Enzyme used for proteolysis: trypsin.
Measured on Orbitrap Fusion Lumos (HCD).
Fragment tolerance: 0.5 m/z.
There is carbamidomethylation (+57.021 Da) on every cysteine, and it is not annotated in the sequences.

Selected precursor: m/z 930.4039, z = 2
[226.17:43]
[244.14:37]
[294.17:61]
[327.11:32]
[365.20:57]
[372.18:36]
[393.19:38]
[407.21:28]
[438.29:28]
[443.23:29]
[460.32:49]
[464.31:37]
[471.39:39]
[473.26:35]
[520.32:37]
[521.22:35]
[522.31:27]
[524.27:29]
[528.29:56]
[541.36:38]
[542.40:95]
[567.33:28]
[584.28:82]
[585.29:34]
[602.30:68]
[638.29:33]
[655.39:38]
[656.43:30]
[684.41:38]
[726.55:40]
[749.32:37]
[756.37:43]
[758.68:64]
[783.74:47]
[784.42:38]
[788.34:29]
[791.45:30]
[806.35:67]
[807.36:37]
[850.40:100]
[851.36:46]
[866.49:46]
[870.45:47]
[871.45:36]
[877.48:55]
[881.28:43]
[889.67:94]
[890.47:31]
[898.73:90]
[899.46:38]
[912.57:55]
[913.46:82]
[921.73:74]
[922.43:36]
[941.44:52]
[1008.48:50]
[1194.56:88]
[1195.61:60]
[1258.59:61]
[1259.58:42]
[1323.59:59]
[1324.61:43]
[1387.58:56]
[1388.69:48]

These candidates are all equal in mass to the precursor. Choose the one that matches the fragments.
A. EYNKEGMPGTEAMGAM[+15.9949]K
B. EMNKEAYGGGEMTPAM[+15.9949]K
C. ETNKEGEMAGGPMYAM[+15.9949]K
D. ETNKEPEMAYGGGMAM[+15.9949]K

It is C, ETNKEGEMAGGPMYAM[+15.9949]K.

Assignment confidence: 99%
Peaks accounted for: 584.28 b5-H2O, 921.73 precursor-H2O 2+, 602.30 b5, 294.17 y2, 1258.59 y12, 365.20 y3, 1387.58 y13, 528.29 y4, 941.44 y9, 1388.69 y13 isotope, 870.45 y8, 756.37 y6, 1259.58 y12 isotope, 471.39 y9 2+, 473.26 b4, 585.29 b5-H2O isotope, 327.11 b3-H2O, 788.34 b7, 524.27 b10 2+